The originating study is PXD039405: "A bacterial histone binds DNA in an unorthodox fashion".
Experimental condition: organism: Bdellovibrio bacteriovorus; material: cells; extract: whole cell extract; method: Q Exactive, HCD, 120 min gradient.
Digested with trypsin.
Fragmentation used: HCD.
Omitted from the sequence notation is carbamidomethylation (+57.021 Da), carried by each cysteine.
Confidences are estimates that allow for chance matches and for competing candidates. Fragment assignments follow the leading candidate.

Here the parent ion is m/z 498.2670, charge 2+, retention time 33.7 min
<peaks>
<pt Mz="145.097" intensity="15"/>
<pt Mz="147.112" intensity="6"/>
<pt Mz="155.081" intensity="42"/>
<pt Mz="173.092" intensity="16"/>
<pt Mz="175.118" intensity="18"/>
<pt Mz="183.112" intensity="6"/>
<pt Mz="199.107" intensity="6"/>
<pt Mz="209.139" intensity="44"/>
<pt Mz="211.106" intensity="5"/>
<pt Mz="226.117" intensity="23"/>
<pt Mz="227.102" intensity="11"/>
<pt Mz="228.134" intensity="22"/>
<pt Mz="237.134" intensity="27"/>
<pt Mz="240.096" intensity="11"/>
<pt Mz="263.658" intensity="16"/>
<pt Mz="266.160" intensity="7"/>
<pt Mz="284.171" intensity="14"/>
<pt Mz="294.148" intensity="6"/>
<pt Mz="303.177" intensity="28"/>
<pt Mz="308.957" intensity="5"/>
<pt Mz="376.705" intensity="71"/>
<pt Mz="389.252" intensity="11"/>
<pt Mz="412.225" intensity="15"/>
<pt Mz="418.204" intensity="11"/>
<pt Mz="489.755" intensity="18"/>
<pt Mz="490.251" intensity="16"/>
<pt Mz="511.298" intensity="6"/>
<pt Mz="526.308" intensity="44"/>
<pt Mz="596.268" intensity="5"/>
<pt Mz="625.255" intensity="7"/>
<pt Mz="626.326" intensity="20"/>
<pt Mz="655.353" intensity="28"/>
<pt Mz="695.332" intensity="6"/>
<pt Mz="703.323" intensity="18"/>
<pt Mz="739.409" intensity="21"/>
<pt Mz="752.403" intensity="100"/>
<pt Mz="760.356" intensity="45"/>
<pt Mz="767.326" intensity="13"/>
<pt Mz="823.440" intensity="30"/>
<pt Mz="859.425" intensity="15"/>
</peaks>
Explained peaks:
  175.118 y1 +R
  389.252 y3 +TI
  526.308 y4 +H
  263.658 y4++
  655.353 y5 +E
  752.403 y6 +P
  376.705 y6++
  823.440 y7 +A
  412.225 y7++
  173.092 b2 +AT
  155.081 b2-H2O
  226.117 b3-H2O
  145.097 a2
  489.755 prec-NH3++
  199.107 internal PE-CO
  227.102 internal PE
Interpretation: ATAPEHTIR
Confidence in the match: secure, 99%
Theoretical neutral mass: 994.5196 Da; Precursor error: -0.1 ppm; Intensity explained: 56%; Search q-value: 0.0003; Source protein: Uncharacterized protein (B9G79_04855, A0A1Z3N656); Location: 176-184; Observed mass: 994.519 Da; Order taken from the database: A1-T2, T7-I8